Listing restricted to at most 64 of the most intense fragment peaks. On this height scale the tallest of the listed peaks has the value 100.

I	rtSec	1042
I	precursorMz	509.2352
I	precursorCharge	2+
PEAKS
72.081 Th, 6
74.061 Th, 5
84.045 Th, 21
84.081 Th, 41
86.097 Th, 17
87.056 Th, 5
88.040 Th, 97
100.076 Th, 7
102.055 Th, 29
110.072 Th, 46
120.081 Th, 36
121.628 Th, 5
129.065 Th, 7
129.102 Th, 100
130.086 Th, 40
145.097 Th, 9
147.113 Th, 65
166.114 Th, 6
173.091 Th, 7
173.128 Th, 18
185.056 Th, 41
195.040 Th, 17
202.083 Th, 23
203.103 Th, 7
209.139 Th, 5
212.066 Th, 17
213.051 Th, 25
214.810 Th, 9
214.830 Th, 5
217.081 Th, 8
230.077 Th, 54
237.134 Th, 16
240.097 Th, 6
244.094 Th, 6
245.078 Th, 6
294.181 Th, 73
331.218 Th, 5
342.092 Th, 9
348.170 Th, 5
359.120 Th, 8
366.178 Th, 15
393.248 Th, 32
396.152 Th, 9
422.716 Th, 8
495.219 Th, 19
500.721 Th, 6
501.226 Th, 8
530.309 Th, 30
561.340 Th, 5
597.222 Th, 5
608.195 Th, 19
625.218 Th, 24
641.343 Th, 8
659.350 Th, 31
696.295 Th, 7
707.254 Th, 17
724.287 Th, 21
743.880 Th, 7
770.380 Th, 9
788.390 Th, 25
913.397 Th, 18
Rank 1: DNEQ[Deamidated]HVFK (confidence 99%)
Elemental formula: C44H64N12O16
Calculated monoisotopic mass: 1016.4563 Da
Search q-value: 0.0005
Protein's organism: Homo sapiens
Measured neutral mass: 1016.456 Da
Residues whose order the peaks leave open: D1-N2
Ions assigned:
72.08  immonium V
84.05  immonium E-H2O
84.08  immonium K-NH3
87.06  immonium N
88.04  a1
102.06  immonium E
110.07  immonium H
120.08  immonium F
129.10  y1-H2O
130.09  y1-NH3
147.11  y1
202.08  a2
209.14  int HV-CO
212.07  b2-H2O
213.05  b2-NH3
230.08  b2
237.13  int HV
244.09  int NE
294.18  y2
342.09  b3-NH3
359.12  b3
366.18  int Q[Deamidated]HV
393.25  y3
396.15  int EQ[Deamidated]H
495.22  int EQ[Deamidated]HV
500.72  precursor-NH3^2
501.23  precursor-NH3^2 13C
530.31  y4
597.22  a5
608.20  b5-NH3
625.22  b5
659.35  y5
696.30  a6
707.25  b6-NH3
724.29  b6
770.38  y6-H2O
788.39  y6

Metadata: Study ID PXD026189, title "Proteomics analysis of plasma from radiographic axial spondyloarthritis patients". The sample comes from Homo sapiens. The sample: material: depleted plasma; treatment: adalimumab; clinical group: axial spondyloarthritis, responder. The digestion used trypsin. MS instrument: Q Exactive HF.